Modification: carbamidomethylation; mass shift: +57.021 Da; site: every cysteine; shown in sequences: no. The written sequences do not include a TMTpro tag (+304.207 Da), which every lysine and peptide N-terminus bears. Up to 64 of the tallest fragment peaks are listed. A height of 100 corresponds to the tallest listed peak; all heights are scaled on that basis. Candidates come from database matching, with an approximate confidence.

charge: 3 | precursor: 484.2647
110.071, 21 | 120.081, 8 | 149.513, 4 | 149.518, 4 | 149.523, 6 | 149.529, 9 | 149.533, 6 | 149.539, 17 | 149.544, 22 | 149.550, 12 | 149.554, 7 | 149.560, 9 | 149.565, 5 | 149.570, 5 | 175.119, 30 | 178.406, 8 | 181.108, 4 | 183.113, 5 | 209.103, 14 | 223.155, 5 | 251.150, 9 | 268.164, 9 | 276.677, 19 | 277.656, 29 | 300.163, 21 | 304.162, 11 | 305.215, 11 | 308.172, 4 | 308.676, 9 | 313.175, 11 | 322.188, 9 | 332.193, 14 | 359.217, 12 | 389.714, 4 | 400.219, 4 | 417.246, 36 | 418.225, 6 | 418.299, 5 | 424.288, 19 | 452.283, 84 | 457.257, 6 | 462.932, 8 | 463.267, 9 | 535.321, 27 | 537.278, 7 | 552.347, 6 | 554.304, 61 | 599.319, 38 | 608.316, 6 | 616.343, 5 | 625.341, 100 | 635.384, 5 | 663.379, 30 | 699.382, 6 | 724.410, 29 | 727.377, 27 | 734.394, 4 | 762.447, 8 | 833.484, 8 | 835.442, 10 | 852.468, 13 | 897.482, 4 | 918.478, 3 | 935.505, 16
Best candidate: FM(ox)QVAHLER [confident]
Monoisotopic mass: 1449.7723 Da
Intensity explained: 75%
Backbone bonds with an ion: 8 of 8
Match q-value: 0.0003
Measured neutral mass: 1449.772 Da
Specificity: one end was not made by the enzyme
Residues the ladder does not order: none
Interpreted peaks:
m/z 110.071: H immonium
m/z 120.081: F immonium
m/z 175.119: y1
m/z 181.108: internal AH-CO
m/z 209.103: internal AH
m/z 223.155: internal HL-CO
m/z 251.150: internal HL
m/z 277.656: y4^2
m/z 304.162: y2
m/z 305.215: cleaved tag
m/z 308.172: internal VAH
m/z 313.175: y5^2
m/z 322.188: internal AHL
m/z 400.219: y3-NH3
m/z 417.246: y3
m/z 418.225: y7-NH3^2
m/z 424.288: a1
m/z 452.283: b1
m/z 462.932: p-CH4SO^3
m/z 463.267: p-CH4SO^3+i
m/z 535.321: b2-CH4SO
m/z 537.278: y4-NH3
m/z 554.304: y4
m/z 599.319: b2
m/z 608.316: y5-NH3
m/z 625.341: y5
m/z 663.379: b3-CH4SO
m/z 699.382: a3
m/z 724.410: y6
m/z 727.377: b3
m/z 762.447: b4-CH4SO
m/z 833.484: b5-CH4SO
m/z 835.442: y7-NH3
m/z 852.468: y7
m/z 897.482: b5
m/z 935.505: y8-CH4SO

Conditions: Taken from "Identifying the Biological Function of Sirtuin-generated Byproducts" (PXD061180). The specimen is from Homo sapiens. Recorded for this sample: strain: HCT116; material: cell lysate; extract: soluble fraction after 48-58 °C heat gradient; multiplexed treatments: water control, O-acetyl-ADP-ribose, ADP-ribose, nicotinamide, NAD, AMP (1 mM each). Proteins were proteolysed with trypsin. Instrument and fragmentation method: Orbitrap Fusion Lumos, HCD.